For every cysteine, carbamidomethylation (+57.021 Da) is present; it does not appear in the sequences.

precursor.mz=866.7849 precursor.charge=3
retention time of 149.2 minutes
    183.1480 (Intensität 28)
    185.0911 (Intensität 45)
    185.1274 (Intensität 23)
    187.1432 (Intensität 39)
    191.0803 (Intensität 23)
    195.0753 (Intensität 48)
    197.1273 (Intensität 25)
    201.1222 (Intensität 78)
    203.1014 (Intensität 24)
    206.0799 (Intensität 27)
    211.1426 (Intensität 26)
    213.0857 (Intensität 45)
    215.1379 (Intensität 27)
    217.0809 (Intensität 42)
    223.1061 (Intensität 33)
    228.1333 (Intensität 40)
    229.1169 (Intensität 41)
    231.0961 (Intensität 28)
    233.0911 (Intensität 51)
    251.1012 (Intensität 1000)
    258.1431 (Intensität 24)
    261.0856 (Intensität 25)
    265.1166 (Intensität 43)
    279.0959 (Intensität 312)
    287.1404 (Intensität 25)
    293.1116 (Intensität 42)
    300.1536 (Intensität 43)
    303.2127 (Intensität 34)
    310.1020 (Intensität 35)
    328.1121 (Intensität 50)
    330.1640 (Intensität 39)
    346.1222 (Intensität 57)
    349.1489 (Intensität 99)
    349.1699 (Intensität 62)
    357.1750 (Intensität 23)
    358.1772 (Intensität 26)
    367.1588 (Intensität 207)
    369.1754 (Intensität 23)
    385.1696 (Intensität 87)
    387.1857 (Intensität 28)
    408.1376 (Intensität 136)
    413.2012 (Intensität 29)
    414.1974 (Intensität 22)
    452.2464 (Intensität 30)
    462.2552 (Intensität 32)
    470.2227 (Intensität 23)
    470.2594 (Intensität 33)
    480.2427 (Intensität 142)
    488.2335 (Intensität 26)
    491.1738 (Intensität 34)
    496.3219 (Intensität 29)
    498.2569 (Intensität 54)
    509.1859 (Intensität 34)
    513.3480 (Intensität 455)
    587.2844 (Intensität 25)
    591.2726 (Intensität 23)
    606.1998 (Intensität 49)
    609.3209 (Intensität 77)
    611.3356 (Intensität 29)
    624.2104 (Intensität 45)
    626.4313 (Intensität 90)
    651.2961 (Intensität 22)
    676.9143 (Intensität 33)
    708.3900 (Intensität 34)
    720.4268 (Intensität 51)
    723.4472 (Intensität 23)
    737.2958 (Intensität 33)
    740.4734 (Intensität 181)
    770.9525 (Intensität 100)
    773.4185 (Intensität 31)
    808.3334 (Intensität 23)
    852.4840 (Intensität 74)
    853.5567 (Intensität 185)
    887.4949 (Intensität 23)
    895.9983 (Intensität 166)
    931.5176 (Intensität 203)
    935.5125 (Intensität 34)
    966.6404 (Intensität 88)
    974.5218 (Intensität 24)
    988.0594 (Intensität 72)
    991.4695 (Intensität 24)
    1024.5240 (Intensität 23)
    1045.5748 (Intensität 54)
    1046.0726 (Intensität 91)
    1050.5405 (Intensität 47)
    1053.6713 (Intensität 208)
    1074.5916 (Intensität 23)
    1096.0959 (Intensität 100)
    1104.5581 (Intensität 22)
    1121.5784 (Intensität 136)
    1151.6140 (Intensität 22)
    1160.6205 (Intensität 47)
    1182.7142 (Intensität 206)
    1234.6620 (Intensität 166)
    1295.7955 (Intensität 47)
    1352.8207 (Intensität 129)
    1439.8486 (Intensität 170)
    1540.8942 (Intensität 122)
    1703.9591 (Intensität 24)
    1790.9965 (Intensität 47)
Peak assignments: 183.1480 (IP-CO internal) | 185.1274 (LA internal) | 201.1222 (SL internal) | 203.1014 (ET-CO internal) | 211.1426 (IP internal) | 213.0857 (ET-H2O internal) | 217.0809 (TD internal) | 228.1333 (LN internal) | 229.1169 (DL internal) | 231.0961 (ET internal) | 251.1012 (a2) | 258.1431 (SGL internal) | 261.0856 (b2-H2O) | 265.1166 (YT internal) | 279.0959 (b2) | 293.1116 (YE internal) | 300.1536 (DLA internal) | 303.2127 (y2) | 328.1121 (ETD-H2O internal) | 330.1640 (TDL internal) | 346.1222 (ETD internal) | 387.1857 (DLAS internal) | 408.1376 (b3) | 491.1738 (b4-H2O) | 496.3219 (y4-NH3) | 509.1859 (b4) | 513.3480 (y4) | 606.1998 (b5-H2O) | 624.2104 (b5) | 626.4313 (y5) | 676.9143 (y12(2+)) | 720.4268 (y13(2+)) | 723.4472 (y6-NH3) | 737.2958 (b6) | 740.4734 (y6) | 770.9525 (y14(2+)) | 808.3334 (b7) | 852.4840 (y15(2+)) | 853.5567 (y7) | 895.9983 (y16(2+)) | 931.5176 (y17(2+)) | 966.6404 (y8) | 988.0594 (y18(2+)) | 1045.5748 (y19(2+)) | 1046.0726 (y19(2+) 13C) | 1053.6713 (y9) | 1096.0959 (y20(2+)) | 1151.6140 (y21-H2O(2+)) | 1160.6205 (y21(2+)) | 1182.7142 (y10) | 1295.7955 (y11) | 1352.8207 (y12) | 1439.8486 (y13) | 1540.8942 (y14) | 1703.9591 (y15) | 1790.9965 (y16)
Possible peptides: {"DYETDLASYTSGLESLLNIPIKR": "99%"}
Theoretical neutral mass: 2597.3225 Da | Intensity explained: 73% | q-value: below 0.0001 | Organism: Sparus aurata | Residues the ladder does not order: D1-Y2, P20-I21, K22-R23

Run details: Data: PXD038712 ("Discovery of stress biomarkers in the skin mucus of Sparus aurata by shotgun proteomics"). Origin (species): Sparus aurata. Digestion of the proteins employed trypsin. Recorded on Q Exactive.